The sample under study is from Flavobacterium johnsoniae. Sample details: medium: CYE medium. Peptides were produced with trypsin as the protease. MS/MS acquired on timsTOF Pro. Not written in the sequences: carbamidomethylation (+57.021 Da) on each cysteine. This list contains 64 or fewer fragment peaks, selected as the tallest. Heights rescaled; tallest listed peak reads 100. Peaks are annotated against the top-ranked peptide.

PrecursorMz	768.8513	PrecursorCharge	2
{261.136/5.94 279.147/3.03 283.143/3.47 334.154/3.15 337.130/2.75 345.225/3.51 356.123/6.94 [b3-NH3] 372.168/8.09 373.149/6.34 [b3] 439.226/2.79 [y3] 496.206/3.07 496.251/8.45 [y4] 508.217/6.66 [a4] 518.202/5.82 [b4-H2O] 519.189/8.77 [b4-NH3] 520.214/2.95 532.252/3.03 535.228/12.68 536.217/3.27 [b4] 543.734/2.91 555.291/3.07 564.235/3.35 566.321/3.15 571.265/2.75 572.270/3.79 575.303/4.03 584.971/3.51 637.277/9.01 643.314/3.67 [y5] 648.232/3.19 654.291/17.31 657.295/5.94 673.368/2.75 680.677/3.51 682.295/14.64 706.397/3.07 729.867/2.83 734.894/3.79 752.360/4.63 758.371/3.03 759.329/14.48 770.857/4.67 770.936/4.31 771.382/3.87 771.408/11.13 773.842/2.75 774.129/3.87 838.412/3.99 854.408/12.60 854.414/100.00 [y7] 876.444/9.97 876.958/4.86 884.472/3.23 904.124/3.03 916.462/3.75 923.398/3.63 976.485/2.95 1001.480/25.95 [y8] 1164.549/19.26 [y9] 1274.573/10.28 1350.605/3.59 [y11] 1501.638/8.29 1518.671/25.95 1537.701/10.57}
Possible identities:
* WGQ(deam)YFPNFGTYR, probability 90%
Elemental formula: C75H93N17O19 | Calculated mass: 1535.6834 Da | Precursor mass error: +3.0 ppm | Bonds covered: 7 of 11 | Measured neutral mass: 1535.688 Da